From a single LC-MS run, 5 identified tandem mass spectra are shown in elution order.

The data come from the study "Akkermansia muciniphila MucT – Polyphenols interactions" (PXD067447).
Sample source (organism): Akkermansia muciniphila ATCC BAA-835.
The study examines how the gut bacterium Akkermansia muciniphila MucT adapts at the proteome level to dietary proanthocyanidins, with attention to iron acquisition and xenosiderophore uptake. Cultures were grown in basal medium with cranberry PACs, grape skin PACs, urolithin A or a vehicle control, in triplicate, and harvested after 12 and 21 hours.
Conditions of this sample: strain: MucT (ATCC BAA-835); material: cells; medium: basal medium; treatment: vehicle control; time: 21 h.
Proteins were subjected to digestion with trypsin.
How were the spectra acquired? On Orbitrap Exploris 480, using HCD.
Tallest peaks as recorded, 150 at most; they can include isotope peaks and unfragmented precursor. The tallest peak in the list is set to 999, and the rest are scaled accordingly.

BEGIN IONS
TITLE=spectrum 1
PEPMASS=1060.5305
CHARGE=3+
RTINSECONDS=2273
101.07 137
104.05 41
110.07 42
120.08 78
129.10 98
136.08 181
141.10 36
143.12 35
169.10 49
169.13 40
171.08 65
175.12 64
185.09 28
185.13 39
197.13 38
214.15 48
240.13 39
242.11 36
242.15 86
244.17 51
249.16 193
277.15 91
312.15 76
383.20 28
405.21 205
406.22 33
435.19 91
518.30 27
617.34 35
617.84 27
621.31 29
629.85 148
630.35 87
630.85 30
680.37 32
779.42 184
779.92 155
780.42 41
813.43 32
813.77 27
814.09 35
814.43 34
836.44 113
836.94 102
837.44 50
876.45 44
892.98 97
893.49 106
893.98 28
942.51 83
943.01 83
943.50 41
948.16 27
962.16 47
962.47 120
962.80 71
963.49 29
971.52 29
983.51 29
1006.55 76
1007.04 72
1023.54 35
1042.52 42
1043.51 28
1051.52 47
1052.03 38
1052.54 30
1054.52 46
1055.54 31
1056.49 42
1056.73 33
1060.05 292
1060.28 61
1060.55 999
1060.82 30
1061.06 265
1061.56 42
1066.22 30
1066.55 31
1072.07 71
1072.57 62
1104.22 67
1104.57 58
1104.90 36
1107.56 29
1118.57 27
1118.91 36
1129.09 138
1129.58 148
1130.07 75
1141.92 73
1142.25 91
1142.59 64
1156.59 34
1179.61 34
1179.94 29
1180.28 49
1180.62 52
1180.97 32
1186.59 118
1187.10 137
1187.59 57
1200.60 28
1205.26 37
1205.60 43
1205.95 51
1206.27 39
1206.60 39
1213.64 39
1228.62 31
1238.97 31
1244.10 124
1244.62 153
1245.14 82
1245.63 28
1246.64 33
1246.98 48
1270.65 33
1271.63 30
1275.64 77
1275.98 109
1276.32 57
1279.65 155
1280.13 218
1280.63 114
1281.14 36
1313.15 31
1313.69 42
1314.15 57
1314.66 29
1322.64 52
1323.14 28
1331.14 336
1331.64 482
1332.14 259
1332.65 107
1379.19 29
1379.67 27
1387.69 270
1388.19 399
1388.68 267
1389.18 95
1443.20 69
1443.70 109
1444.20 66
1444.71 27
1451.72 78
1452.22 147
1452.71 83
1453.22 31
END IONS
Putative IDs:
1. YLQLCADDNMQVINPTTPAQYFHALRR selected as M+1 (prob. 99%)
Matched intensity: 54%
Bonds covered: 16 of 26
Species: Akkermansia muciniphila
Annotation: imm Q (101.07); imm M (104.05); imm H (110.07); imm F (120.08); imm Y (136.08); internal PA-CO (141.10); internal PA (169.10); y1 (175.12); internal AL (185.13); internal LQ-CO (214.15); internal LQ (242.15); a2 (249.16); b2 (277.15); b3 (405.21); b3 iso1 (406.22); b4 (518.30); b5 (621.31); y10++ (629.85); y10++ iso1 (630.35); y10++ iso2 (630.85); y11++ (680.37); y13++ (779.42); y13++ iso1 (779.92); y13++ iso2 (780.42); y14++ (836.44); y14++ iso1 (836.94); y14++ iso2 (837.44); y15++ (892.98); y15++ iso1 (893.49); y16++ (942.51); y16++ iso1 (943.01); y17++ (1006.55); precursor-NH3+++ (1054.52); y18++ (1072.07); y18++ iso1 (1072.57); y19++ (1129.09); y19++ iso1 (1129.58); y20++ (1186.59); y20++ iso1 (1187.10); y21++ (1244.10); y22-H2O++ (1270.65); y22++ (1279.65); y23-NH3++ (1322.64); y23-NH3++ iso1 (1323.14); y23++ (1331.14); y23++ iso1 (1331.64); y23++ iso2 (1332.14); y23++ iso3 (1332.65); y24++ (1387.69); y24++ iso1 (1388.19); y24++ iso2 (1388.68); y24++ iso3 (1389.18); y25-NH3++ (1443.20); y25-NH3++ iso1 (1443.70); y25-NH3++ iso2 (1444.20); y25-NH3++ iso3 (1444.71); y25++ (1451.72); y25++ iso1 (1452.22); y25++ iso2 (1452.71); y25++ iso3 (1453.22)

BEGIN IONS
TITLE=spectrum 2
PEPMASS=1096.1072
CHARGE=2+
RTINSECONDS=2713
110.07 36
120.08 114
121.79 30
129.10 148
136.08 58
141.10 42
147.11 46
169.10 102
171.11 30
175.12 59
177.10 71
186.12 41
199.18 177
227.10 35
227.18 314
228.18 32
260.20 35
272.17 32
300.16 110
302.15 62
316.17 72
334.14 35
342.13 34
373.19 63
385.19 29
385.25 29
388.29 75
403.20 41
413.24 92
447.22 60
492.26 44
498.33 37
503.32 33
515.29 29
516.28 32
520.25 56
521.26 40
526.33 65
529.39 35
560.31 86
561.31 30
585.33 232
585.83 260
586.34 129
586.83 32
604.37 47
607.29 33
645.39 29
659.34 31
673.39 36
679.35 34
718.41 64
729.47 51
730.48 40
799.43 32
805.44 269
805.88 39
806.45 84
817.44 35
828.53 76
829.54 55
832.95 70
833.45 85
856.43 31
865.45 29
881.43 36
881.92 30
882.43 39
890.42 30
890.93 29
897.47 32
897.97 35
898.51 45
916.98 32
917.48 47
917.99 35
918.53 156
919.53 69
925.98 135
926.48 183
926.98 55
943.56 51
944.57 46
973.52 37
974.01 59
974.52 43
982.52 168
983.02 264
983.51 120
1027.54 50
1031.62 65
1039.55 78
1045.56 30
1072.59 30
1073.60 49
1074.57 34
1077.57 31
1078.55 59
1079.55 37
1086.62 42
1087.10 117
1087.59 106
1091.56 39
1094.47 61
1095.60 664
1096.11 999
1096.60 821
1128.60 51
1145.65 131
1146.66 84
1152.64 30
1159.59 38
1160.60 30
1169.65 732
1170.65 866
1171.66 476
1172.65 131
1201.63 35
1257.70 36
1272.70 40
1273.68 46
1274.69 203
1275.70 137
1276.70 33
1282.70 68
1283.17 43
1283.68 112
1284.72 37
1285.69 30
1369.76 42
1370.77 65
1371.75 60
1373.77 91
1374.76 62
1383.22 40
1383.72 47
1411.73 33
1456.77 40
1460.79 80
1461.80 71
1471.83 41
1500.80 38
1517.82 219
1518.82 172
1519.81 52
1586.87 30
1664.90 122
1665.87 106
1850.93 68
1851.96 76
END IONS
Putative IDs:
1. LLIGEFGSVENLLSNTDKLK selected as M+1 (prob. 99%)
Matched intensity: 49%
Bonds covered: 18 of 19
Species: Akkermansia muciniphila
Annotation: imm F (120.08); y1-H2O (129.10); y1 (147.11); a2 (199.18); b2 (227.18); b2 iso1 (228.18); y2 (260.20); internal IGE (300.16); internal GEF (334.14); y3 (388.29); internal LIGE (413.24); internal IGEF (447.22); a5 (498.33); y4 (503.32); b5 (526.33); y5 (604.37); b6 (673.39); y6 (718.41); b8-H2O (799.43); y7 (805.44); y7 iso1 (806.45); b8 (817.44); y15++ (832.95); y15++ iso1 (833.45); y16++ (897.47); y16++ iso1 (897.97); b9-H2O (898.51); y17-H2O++ (916.98); y17-NH3++ (917.48); y17-NH3++ iso1 (917.99); y8 (918.53); y8 iso1 (919.53); y17++ (925.98); y17++ iso1 (926.48); y17++ iso2 (926.98); y18-H2O++ (973.52); y18-NH3++ (974.01); y18-NH3++ iso1 (974.52); y18++ (982.52); y18++ iso1 (983.02); b10-H2O (1027.54); y9 (1031.62); b10 (1045.56); precursor-H2O++ (1086.62); precursor-NH3++ (1087.10); precursor++ (1095.60); precursor++ iso1 (1096.11); y10 (1145.65); y10 iso1 (1146.66); b11 (1159.59); b11 iso1 (1160.60); b12 (1272.70); y11 (1274.69); y11 iso1 (1275.70); y11 iso2 (1276.70); y12 (1373.77); y12 iso1 (1374.76); y13 (1460.79); y13 iso1 (1461.80); y14-NH3 (1500.80); y14 (1517.82); y14 iso1 (1518.82); b15 (1586.87); y15 (1664.90); y17 (1850.93)

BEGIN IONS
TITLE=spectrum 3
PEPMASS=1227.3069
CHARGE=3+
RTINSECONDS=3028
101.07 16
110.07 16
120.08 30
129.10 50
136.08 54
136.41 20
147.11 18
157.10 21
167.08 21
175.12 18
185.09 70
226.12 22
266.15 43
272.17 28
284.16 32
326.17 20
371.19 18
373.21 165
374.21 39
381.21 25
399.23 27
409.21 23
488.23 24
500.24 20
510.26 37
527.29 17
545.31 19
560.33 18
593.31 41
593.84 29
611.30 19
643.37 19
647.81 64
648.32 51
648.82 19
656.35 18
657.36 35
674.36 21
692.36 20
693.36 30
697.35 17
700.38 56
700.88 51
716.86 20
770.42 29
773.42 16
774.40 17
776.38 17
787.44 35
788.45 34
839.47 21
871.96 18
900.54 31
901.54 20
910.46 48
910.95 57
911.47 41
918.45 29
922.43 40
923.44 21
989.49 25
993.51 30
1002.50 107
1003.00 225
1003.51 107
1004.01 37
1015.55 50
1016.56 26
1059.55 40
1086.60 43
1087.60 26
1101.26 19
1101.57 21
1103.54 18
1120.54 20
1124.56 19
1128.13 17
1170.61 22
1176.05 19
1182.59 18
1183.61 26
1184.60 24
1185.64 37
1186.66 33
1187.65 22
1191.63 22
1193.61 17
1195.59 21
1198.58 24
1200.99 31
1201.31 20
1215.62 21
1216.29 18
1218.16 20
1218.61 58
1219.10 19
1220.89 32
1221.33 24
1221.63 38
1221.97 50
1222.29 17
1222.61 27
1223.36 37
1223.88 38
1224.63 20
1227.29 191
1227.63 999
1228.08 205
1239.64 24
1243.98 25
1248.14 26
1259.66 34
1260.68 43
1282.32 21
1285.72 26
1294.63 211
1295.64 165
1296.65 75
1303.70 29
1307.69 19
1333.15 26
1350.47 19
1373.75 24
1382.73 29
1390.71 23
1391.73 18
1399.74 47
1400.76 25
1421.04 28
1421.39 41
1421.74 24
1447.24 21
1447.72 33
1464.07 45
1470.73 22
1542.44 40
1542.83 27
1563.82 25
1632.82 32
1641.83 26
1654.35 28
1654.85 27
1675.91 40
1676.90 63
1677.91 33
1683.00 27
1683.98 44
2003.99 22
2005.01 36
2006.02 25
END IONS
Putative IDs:
1. NKGVQFLLDAVVDYLPSPVETVPAHAESTLDPEK selected as M+1 (prob. 90%)
Matched intensity: 40%
Bonds covered: 18 of 33
Species: Akkermansia muciniphila
Annotation: imm Q (101.07); imm H (110.07); imm F (120.08); y1-H2O (129.10); imm Y (136.08); y1 (147.11); b2-NH3 (226.12); internal SPV-H2O (266.15); a3 (272.17); internal SPV (284.16); internal PVE (326.17); y3 (373.21); y3 iso1 (374.21); internal PSPV (381.21); b4 (399.23); y4 (488.23); b5-NH3 (510.26); b5 (527.29); y12++ (647.81); y12++ iso1 (648.32); y12++ iso2 (648.82); b6-H2O (656.35); b6-H2O iso1 (657.36); b6 (674.36); y13++ (697.35); b13++ (700.38); b13++ iso1 (700.88); b7-NH3 (770.42); b7 (787.44); b7 iso1 (788.45); b8 (900.54); b8 iso1 (901.54); y17++ (910.46); y8 (918.45); y9 (989.49); y19-H2O++ (993.51); y19++ (1002.50); y19++ iso1 (1003.00); y19++ iso2 (1003.51); y19++ iso3 (1004.01); b9 (1015.55); b9 iso1 (1016.56); b10 (1086.60); b10 iso1 (1087.60); b11 (1185.64); b11 iso1 (1186.66); b11 iso2 (1187.65); y12 (1294.63); y12 iso1 (1295.64); y12 iso2 (1296.65); b13-NH3 (1382.73); b13 (1399.74); b15 (1675.91); y19 (2003.99)

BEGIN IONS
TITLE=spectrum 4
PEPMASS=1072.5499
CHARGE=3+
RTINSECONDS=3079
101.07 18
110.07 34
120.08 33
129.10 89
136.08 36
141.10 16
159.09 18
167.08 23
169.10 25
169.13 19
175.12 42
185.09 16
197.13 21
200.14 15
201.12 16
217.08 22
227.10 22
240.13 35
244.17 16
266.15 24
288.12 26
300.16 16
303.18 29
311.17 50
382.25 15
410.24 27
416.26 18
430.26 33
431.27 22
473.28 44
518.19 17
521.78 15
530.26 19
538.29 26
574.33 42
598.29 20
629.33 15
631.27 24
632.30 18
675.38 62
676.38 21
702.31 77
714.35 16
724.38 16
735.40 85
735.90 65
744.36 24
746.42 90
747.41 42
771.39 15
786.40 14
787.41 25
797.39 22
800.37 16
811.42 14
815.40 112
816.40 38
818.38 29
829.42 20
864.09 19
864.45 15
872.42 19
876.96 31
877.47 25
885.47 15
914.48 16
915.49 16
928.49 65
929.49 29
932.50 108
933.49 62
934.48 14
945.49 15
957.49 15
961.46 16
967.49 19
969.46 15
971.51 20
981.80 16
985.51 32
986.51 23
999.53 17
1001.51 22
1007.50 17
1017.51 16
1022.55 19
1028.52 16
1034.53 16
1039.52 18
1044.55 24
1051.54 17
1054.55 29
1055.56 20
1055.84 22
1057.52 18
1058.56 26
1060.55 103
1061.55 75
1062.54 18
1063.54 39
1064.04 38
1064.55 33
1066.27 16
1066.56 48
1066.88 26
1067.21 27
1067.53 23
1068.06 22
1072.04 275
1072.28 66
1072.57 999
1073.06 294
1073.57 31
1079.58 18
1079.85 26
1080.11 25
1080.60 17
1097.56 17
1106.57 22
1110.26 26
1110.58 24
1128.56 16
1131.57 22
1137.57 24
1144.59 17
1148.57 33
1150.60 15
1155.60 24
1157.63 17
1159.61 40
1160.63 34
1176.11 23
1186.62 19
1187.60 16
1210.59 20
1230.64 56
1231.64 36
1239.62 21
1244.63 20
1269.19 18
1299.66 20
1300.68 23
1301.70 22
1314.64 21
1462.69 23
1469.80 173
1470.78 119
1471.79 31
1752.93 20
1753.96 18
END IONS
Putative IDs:
1. LADVCEALIGYGQEPSVPAAAVQWATTGIQR selected as M+1 (prob. 99%)
Matched intensity: 36%
Bonds covered: 20 of 30
Species: Akkermansia muciniphila
Annotation: imm Q (101.07); imm Y (136.08); internal PA-CO (141.10); imm W (159.09); internal PS-H2O (167.08); internal PA (169.10); internal VP-CO (169.13); y1 (175.12); internal PS (185.09); internal VP (197.13); internal EP (227.10); internal PAA (240.13); b3 (300.16); y2 (303.18); internal PAAA (311.17); internal PAAAV (410.24); y3 (416.26); y4 (473.28); y9-H2O++ (521.78); internal PAAAVQ (538.29); y5 (574.33); b6 (631.27); y6 (675.38); y6 iso1 (676.38); b7 (702.31); y14++ (735.40); y14++ iso1 (735.90); y7 (746.42); y7 iso1 (747.41); b8-H2O (797.39); b8 (815.40); b8 iso1 (816.40); y17++ (876.96); y17++ iso1 (877.47); y8-H2O (914.48); b9 (928.49); b9 iso1 (929.49); y8 (932.50); b10-H2O (967.49); b10 (985.51); b10 iso1 (986.51); y9 (1060.55); y9 iso1 (1061.55); y21-H2O++ (1106.57); b11 (1148.57); y10 (1159.61); y10 iso1 (1160.63); b12-H2O (1187.60); y11 (1230.64); y11 iso1 (1231.64); b14 (1462.69); y14 (1469.80); y17 (1752.93)

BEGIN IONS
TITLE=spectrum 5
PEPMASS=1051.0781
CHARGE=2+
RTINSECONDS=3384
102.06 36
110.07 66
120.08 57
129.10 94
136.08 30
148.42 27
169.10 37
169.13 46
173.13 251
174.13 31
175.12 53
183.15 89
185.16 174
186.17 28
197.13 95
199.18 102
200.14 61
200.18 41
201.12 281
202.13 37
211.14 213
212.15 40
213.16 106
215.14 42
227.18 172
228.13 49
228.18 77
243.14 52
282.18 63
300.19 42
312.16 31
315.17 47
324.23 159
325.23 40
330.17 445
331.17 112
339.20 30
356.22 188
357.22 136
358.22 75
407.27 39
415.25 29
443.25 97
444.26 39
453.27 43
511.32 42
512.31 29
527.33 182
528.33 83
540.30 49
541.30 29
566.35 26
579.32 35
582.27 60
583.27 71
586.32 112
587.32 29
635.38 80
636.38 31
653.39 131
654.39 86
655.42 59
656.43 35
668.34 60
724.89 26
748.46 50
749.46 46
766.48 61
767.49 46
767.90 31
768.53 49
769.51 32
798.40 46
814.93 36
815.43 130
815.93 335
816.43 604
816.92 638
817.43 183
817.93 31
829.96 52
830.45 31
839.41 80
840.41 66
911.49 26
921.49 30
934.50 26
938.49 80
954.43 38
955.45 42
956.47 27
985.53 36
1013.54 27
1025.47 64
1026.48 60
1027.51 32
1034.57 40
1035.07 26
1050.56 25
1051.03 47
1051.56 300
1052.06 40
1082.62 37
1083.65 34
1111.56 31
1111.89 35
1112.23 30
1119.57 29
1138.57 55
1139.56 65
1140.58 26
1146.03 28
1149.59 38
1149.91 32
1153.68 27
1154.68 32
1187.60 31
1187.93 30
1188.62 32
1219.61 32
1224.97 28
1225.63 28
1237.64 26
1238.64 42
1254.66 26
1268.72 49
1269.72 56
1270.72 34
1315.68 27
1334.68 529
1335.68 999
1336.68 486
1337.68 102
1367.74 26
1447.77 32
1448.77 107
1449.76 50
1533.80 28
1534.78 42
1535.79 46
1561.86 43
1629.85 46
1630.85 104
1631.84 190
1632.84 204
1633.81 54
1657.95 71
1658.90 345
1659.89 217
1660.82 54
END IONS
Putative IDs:
1. TVELPLLPVLADMEFSGIR selected as M+1 (prob. 99%)
Matched intensity: 38%
Bonds covered: 13 of 18
Species: Akkermansia muciniphila
Annotation: imm E (102.06); imm F (120.08); a2 (173.13); a2 iso1 (174.13); y1 (175.12); b2 (201.12); b2 iso1 (202.13); b3-H2O (312.16); internal LPL (324.23); internal LPL iso1 (325.23); b3 (330.17); b3 iso1 (331.17); a4 (415.25); b4 (443.25); b4 iso1 (444.26); internal ELPL (453.27); a5 (512.31); b5 (540.30); b5 iso1 (541.30); y5 (579.32); b6-H2O (635.38); b6-H2O iso1 (636.38); b6 (653.39); b6 iso1 (654.39); b7-H2O (748.46); b7-H2O iso1 (749.46); b7 (766.48); y7 (839.41); y7 iso1 (840.41); y8 (954.43); y9 (1025.47); y10 (1138.57); y11-H2O (1219.61); y11 (1237.64); y11 iso1 (1238.64); y12 (1334.68); y12 iso1 (1335.68); y12 iso2 (1336.68); y12 iso3 (1337.68); y13 (1447.77); y13 iso1 (1448.77); y13 iso2 (1449.76)